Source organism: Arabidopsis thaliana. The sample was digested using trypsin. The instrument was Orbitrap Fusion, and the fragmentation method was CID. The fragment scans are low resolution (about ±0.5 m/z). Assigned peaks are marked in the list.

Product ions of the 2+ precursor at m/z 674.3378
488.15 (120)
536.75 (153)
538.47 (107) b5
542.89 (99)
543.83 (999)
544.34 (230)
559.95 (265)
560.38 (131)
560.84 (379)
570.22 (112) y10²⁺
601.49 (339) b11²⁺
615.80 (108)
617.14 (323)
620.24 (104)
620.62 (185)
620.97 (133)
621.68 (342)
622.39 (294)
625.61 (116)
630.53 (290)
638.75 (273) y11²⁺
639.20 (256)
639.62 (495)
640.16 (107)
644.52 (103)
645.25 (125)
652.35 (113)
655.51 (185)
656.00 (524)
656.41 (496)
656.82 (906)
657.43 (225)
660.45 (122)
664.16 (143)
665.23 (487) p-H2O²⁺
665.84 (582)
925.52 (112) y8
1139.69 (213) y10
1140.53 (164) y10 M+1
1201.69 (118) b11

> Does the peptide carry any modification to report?
Negative.

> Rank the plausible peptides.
{"AHDVDHGLNLEK": "secure"}

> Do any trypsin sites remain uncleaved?
No missed sites.